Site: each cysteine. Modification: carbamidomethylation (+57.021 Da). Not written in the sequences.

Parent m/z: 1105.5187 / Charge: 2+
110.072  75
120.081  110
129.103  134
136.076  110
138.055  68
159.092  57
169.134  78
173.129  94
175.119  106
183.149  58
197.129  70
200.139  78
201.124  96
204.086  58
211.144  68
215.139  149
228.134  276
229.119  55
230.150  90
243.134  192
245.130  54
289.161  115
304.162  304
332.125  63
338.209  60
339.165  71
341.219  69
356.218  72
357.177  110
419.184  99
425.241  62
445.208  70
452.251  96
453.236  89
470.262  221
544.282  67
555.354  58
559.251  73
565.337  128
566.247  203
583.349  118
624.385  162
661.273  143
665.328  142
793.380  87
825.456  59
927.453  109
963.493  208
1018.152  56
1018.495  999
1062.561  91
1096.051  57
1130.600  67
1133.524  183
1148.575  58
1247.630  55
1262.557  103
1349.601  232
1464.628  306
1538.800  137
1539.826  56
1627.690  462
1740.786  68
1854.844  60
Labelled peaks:
mz,ion
175.12,y1 +R
304.16,y2 +E
419.18,y3 +D
665.33,y5 +VF
793.38,y6 +Q
1018.50,y8 +PQ
1133.52,y9 +D
1262.56,y10 +E
1349.60,y11 +S
1464.63,y12 +D
1627.69,y13 +Y
1740.79,y14 +I
243.13,b2 +EL
356.22,b3 +L
470.26,b4 +N
583.35,b5 +I
338.21,b3-H2O
452.25,b4-H2O
453.24,b4-NH3
565.34,b5-H2O
215.14,a2
555.35,a5
200.14,internal LN-CO
228.13,internal LN
341.22,internal LLN
120.08,imm F
136.08,imm Y
Interpretation: ELLNIYDSEDPQQVFDER
Est. probability: 99%
Theoretical neutral mass: 2209.0175 Da
Mass error: +2.4 ppm
Explained intensity: 61%
Backbone bonds with an ion: 14 of 17
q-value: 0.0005
Organism: Saccharomyces cerevisiae

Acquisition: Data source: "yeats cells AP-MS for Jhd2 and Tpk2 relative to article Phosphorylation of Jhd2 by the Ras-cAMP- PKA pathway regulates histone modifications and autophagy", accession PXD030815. Organism: Saccharomyces cerevisiae. The sample: material: affinity-purified protein complexes from cell lysate; medium: YPD rich medium; time: grown to OD600 1.0; extract: anti-FLAG or IgG bead affinity purification, on-bead trypsin digest. The enzyme used for digestion was trypsin. The measurements used Q Exactive HF as the mass spectrometer and HCD for fragmentation.